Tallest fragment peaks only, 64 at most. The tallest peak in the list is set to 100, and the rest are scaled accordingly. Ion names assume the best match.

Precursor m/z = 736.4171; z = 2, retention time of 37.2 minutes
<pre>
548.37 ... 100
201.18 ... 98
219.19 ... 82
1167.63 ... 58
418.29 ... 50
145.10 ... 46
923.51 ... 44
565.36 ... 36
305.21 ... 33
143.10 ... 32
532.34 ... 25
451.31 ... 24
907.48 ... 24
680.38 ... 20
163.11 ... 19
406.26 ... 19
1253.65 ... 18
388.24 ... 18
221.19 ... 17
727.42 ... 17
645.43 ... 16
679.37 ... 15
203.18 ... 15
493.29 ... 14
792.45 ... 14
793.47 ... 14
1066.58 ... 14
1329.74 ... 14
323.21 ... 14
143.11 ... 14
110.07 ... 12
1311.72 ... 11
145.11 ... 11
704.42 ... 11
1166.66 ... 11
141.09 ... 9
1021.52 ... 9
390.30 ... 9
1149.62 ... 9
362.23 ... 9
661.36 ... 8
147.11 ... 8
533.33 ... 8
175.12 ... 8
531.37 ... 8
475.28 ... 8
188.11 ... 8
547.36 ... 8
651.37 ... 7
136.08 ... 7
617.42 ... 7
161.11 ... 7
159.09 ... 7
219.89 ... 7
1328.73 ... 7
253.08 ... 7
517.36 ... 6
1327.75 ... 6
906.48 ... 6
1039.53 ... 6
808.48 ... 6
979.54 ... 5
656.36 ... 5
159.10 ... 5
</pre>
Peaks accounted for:
451.31 y1
565.36 y2
680.38 y3
793.47 y4
979.54 y5
1066.58 y6
406.26 b1
493.29 b2
679.37 b3
792.45 b4
907.48 b5
1021.52 b6
475.28 b2-H2O
661.36 b3-H2O
651.37 a3
727.42 p-H2O²⁺
159.09 immonium W
305.21 cleaved tag
Sequence: (+304.21)-TSWLDNK(+304.21)
Assignment confidence: 0.99
PTMs: an iTRAQ 8-plex tag on the N-terminus and an iTRAQ 8-plex tag on K7 | Formula: C52[13C]14H106N16[15N]2O19 | Calculated mass: 1470.8292 Da | Precursor mass error: -6.5 ppm | Bonds covered: 6 of 6

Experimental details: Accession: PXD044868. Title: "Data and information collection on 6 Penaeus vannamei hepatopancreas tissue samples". Sample source (organism): Penaeus vannamei. Experimental condition: material: hepatopancreas; treatment: white spot syndrome virus infection; time: 12 h post infection. Proteolysis was carried out with trypsin. Mass spectrometer used: Q Exactive HF.